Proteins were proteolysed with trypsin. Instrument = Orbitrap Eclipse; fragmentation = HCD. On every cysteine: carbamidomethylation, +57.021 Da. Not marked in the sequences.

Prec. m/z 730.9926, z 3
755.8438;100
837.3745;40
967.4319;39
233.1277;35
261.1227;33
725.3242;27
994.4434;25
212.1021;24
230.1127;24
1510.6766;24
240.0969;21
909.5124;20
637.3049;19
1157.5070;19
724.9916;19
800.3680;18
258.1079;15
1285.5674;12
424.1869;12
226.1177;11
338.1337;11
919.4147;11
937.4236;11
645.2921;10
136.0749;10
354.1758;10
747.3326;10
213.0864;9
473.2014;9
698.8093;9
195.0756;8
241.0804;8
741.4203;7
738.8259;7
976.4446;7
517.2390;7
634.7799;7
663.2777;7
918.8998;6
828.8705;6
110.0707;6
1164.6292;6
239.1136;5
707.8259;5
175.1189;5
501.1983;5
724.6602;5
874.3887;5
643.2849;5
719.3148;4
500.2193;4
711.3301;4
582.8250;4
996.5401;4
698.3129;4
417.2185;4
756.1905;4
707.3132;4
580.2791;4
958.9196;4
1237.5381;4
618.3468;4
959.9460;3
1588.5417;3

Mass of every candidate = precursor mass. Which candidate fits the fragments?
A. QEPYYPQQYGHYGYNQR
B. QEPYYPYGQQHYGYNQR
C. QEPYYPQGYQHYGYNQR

Choose A, QEPYYPQQYGHYGYNQR. Count the b and y ions that match: 17 for A, 13 for B and 15 for C.

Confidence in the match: very strong
Ions assigned:
  110.0707 imm(H)
  136.0749 imm(Y)
  175.1189 y1
  226.1177 PQ internal
  230.1127 a2
  233.1277 PY-CO internal
  240.0969 b2-H2O
  241.0804 b2-NH3
  258.1079 b2
  261.1227 PY internal
  338.1337 b3-NH3
  354.1758 PQQ internal
  417.2185 y3
  424.1869 PYY internal
  500.2193 b4-H2O
  501.1983 b4-NH3
  517.2390 YPQQ internal
  580.2791 y4
  634.7799 y10-NH3²⁺
  637.3049 y5
  643.2849 y10²⁺
  645.2921 y15³⁺
  663.2777 b5-H2O
  698.8093 y11-NH3²⁺
  707.3132 y11²⁺
  724.9916 p-H2O³⁺
  725.3242 p-NH3³⁺
  747.3326 y12-NH3²⁺
  755.8438 y12²⁺
  800.3680 y6
  828.8705 y13-NH3²⁺
  837.3745 y13²⁺
  918.8998 y14²⁺
  937.4236 y7
  958.9196 y15-NH3²⁺
  967.4319 y15²⁺
  994.4434 y8
  1157.5070 y9
  1285.5674 y10
  1510.6766 y12